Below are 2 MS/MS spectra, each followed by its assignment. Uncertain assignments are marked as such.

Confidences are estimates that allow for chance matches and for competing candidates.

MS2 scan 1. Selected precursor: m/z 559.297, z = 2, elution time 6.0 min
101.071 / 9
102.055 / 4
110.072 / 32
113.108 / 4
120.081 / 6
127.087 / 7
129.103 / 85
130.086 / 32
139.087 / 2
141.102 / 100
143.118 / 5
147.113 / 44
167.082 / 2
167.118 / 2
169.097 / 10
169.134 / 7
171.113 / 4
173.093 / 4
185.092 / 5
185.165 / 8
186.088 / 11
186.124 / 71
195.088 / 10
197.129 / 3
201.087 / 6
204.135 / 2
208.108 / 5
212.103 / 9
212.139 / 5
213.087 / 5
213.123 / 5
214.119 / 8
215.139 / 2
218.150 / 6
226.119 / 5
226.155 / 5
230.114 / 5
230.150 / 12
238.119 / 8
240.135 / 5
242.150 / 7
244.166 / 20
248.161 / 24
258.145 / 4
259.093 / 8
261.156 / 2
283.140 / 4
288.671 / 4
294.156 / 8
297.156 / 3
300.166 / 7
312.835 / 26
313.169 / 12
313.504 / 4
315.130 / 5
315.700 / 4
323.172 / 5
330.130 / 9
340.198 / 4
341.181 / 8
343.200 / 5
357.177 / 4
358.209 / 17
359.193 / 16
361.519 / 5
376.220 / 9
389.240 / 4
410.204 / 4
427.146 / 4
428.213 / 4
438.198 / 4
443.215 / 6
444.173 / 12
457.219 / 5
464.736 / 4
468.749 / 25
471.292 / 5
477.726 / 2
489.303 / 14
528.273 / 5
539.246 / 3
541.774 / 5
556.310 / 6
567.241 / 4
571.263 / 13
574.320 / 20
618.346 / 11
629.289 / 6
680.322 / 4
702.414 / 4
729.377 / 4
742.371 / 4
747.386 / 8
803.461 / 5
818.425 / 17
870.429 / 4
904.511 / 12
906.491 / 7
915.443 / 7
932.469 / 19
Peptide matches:
1. (+57.02)-KNAEELQTK	65%
2. K(+57.02)NAEELQTK	20%
The doubt is over which residue is modified.
What each peak is, taking the likeliest candidate: 147.11 is y1 | 248.16 is y2 | 376.22 is y3 | 489.30 is y4 | 618.35 is y5 | 747.39 is y6 | 818.43 is y7 | 932.47 is y8 | 186.12 is b1 | 300.17 is b2 | 629.29 is b5 | 742.37 is b6 | 870.43 is b7 | 129.10 is y1-H2O | 130.09 is y1-NH3 | 230.15 is y2-H2O | 358.21 is y3-H2O | 359.19 is y3-NH3 | 471.29 is y4-H2O | 729.38 is y6-H2O | 915.44 is y8-NH3 | 283.14 is b2-NH3 | 477.73 is b8-NH3^2 | 315.13 is int. NAE | 330.13 is int. AEE | 343.20 is int. LQT | 443.22 is int. AEEL | 444.17 is int. NAEE | 101.07 is immonium Q | 102.06 is immonium E

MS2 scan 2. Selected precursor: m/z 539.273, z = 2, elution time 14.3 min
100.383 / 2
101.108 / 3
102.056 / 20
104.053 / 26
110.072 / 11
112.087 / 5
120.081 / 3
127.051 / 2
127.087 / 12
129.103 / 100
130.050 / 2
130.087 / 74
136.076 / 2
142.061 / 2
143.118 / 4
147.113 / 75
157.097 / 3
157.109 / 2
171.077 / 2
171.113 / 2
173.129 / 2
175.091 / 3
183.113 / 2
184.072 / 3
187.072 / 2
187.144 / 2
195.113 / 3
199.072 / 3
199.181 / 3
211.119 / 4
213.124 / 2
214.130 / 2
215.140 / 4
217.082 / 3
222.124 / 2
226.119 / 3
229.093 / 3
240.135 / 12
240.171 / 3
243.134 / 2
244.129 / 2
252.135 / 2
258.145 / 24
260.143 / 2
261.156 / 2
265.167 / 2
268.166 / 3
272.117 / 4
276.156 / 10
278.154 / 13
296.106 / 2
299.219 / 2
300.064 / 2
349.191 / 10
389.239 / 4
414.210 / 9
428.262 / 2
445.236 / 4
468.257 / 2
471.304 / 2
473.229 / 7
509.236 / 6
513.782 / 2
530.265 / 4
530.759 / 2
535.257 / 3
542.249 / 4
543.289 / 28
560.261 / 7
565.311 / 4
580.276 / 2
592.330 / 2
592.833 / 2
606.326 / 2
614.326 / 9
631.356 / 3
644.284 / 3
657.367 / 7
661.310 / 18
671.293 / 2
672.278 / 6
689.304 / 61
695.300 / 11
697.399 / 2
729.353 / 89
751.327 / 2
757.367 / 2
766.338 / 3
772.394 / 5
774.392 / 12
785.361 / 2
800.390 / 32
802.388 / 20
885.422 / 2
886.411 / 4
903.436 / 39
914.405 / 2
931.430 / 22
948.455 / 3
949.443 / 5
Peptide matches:
1. (+57.02)-RLTDADAMK	80%
2. something else	20%
What each peak is: 147.11 is y1 | 278.15 is y2 | 349.19 is y3 | 535.26 is y5 | 751.33 is y7 | 214.13 is b1 | 428.26 is b3 | 543.29 is b4 | 614.33 is b5 | 729.35 is b6 | 800.39 is b7 | 931.43 is b8 | 129.10 is y1-H2O | 130.09 is y1-NH3 | 260.14 is y2-H2O | 914.41 is b8-NH3 | 299.22 is a2 | 772.39 is a7 | 903.44 is a8 | 530.27 is prec-H2O^2 | 530.76 is prec-NH3^2 | 187.07 is int. DA | 187.14 is int. LT-CO | 199.07 is int. TD-H2O | 215.14 is int. LT | 217.08 is int. TD | 101.11 is immonium K | 104.05 is immonium M | 112.09 is immonium R-NH3
Likely also present: RC(+57.02)GVSELEK (2+, m/z 539.27): 276.16 is y2 | 389.24 is y3 | 473.23 is b4 | 560.26 is b5 | 689.30 is b6 | 802.39 is b7

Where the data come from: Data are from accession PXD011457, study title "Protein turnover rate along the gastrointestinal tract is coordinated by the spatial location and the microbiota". Species of origin: Mus musculus. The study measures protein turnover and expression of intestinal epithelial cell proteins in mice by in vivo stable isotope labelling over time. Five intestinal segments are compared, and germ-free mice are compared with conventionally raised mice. The protease here was trypsin. Precursor fragmentation: HCD.